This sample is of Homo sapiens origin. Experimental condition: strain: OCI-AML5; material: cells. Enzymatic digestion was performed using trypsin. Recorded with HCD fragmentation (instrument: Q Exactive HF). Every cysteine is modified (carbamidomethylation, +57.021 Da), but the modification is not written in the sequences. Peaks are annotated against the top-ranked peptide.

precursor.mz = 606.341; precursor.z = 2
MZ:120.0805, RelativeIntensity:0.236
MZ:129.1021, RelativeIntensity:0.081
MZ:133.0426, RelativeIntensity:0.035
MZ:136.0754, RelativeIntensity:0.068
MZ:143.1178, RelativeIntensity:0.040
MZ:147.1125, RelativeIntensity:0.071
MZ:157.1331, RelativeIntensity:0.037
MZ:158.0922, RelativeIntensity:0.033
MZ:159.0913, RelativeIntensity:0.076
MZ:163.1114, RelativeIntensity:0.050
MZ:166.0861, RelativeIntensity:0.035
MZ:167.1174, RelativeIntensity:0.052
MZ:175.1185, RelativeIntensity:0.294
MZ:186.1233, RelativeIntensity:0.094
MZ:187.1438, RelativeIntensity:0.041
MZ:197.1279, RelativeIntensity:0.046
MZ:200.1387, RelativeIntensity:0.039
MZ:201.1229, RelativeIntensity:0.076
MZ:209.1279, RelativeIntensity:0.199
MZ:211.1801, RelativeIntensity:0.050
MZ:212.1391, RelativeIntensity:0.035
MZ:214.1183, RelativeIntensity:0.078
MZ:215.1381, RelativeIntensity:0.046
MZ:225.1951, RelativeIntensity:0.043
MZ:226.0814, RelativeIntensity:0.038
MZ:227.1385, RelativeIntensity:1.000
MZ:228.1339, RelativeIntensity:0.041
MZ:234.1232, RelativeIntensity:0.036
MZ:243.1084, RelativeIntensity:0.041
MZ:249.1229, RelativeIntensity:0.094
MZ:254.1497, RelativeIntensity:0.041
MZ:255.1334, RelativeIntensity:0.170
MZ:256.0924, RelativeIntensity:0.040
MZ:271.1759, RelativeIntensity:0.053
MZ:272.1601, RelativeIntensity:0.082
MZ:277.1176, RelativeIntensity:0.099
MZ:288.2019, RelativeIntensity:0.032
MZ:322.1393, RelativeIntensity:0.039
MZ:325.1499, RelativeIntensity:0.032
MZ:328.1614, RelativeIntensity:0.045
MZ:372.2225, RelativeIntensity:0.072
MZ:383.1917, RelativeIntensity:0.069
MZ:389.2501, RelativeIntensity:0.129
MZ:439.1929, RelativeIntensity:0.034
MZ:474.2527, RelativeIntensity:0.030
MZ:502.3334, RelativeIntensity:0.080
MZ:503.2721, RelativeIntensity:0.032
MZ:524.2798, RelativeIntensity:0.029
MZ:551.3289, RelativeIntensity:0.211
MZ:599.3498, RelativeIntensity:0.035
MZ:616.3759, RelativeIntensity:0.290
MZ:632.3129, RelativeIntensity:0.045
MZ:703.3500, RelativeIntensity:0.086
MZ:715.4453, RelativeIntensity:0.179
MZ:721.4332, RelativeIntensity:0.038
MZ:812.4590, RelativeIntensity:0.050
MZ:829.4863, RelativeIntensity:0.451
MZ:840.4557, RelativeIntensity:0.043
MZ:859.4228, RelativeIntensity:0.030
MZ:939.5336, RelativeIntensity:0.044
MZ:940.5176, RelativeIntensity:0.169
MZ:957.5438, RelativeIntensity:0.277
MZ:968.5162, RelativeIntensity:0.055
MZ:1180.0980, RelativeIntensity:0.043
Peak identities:
y1 +R 175.1185
y2 +L 288.2019
y3 +T 389.2501
y4 +I 502.3334
y5 +N 616.3759
y6 +V 715.4453
y7 +N 829.4863
y8 +Q 957.5438
b2 +(+26)-DL 255.1334
b3 +Q 383.1917
y1-NH3 158.0922
y2-NH3 271.1759
y3-NH3 372.2225
y5-NH3 599.3498
y7-NH3 812.4590
y8-H2O 939.5336
y8-NH3 940.5176
a2 227.1385
internal-NV-CO 186.1233
internal-IT-CO 187.1438
internal-IT-H2O 197.1279
internal-NI-CO 200.1387
internal-NV 214.1183
internal-IT 215.1381
internal-NI 228.1339
internal-QN 243.1084
internal-NVN 328.1614
Peptide candidates:
1. (+26)-DLQNVNITLR | 85%
Modifications: an acetaldehyde adduct on the N-terminus | Calculated mass: 1210.6670 Da | Backbone bonds with an ion: 8 of 9 | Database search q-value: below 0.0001 | From protein: Prohibitin 1 (PHB1, P35232) | Residues: 84-93 | Stretches of unproven order: D1-L2